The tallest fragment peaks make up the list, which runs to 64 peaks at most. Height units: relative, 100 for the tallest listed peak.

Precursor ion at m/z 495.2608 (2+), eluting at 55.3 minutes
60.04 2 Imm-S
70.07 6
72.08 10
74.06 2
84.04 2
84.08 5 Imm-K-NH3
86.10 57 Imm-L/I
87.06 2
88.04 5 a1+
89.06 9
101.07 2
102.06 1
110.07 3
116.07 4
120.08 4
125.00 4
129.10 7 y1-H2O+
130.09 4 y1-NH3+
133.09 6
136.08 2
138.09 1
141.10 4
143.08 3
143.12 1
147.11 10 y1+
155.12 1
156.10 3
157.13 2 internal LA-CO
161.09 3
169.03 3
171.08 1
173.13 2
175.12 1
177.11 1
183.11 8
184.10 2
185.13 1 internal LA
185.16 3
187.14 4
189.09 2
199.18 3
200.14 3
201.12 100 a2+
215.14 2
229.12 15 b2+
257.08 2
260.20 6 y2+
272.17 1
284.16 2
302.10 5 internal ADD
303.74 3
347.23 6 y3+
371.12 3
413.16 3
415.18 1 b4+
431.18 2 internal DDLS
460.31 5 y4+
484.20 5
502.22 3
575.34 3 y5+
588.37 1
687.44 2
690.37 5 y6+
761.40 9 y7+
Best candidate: DLADDLSIK (0.99)
Modifications: none; Formula: C42H72N10O17; Calculated monoisotopic mass: 988.5077 Da; Precursor error: -0.6 ppm; Bonds covered: 7 of 8; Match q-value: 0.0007; Species: Fructobacillus tropaeoli; Neutral mass: 988.507 Da; Residues the ladder does not order: D1-L2

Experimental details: Sample: Fructobacillus tropaeoli. Conditions of this sample: strain: CRL 2034; material: cell-free extract; medium: MRSf; time: 24 h growth; extract: size-exclusion chromatography selenium peak fraction, trypsin digest. Protease: trypsin. Fragmentation by HCD; spectra measured on Q Exactive HF.